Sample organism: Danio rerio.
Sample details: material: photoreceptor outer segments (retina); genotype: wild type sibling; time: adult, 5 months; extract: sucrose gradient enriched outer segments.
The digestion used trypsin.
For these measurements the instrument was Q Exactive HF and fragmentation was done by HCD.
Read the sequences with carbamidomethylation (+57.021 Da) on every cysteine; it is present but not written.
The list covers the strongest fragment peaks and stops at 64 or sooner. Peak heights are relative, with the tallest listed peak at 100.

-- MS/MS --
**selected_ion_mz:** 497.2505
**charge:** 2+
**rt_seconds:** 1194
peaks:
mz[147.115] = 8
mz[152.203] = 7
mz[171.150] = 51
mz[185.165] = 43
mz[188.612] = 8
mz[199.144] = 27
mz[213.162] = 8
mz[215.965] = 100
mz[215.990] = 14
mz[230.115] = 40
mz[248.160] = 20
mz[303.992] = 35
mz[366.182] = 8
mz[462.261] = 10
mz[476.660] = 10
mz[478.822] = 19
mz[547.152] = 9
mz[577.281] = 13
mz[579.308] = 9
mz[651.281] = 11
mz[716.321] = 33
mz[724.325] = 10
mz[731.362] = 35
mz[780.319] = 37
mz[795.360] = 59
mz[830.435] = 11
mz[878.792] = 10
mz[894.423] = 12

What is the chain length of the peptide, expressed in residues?
The peptide is 9 residues long.

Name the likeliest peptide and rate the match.
VVAM(ox)DVDTK
P(correct): 0.99

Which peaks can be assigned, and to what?
795.36 y7, 171.15 a2, 731.36 y7-CH4SO, 199.14 b2, 248.16 y2, 577.28 y5, 894.42 y8, 462.26 y4, 724.33 y6, 147.12 y1

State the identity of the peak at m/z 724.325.
m/z 724.325: y6, the last 6 residues (MDVDTK), charge 1+.

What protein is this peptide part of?
Transketolase (tkta, E7F8S4), residues 336 to 344.